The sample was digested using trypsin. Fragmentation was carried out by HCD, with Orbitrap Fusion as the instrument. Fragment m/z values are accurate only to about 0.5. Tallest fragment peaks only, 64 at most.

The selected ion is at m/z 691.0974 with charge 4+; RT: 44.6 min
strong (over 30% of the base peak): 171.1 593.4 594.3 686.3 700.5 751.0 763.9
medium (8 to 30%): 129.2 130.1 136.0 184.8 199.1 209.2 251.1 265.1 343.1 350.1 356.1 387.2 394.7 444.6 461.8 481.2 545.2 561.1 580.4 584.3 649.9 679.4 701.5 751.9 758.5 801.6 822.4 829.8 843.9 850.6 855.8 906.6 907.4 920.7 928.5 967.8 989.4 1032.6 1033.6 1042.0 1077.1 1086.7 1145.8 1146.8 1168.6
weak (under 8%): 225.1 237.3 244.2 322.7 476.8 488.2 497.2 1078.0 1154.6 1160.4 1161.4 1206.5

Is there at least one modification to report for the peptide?
No reportable modification.

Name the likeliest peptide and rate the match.
VVNAAHSFYNGTTTLPISDEDRTPR
Confidence: high
Other contenders: none

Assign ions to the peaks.
m/z 136.0: immonium Y
m/z 171.1: a2
m/z 199.1: b2
m/z 265.1: y4(2+)
m/z 322.7: y5(2+)
m/z 356.1: y3-NH3 or a4
m/z 387.2: y6(2+)
m/z 488.2: y8(2+)
m/z 593.4: y10(2+)
m/z 649.9: y11(2+)
m/z 679.4: b7
m/z 700.5: y12(2+)
m/z 751.0: y13(2+)
m/z 763.9: y20-H2O(3+)
m/z 801.6: y14(2+)
m/z 928.5: b18-H2O(2+)
m/z 989.4: b9
m/z 1042.0: y18(2+)
m/z 1160.4: b11
m/z 1168.6: y10-NH3

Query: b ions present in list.
b2, b7, b9 and b11.

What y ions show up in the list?
y4, y5, y6, y8, y10, y11, y12, y13, y14 and y18.

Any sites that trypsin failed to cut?
Yes: after R22 (1 in all).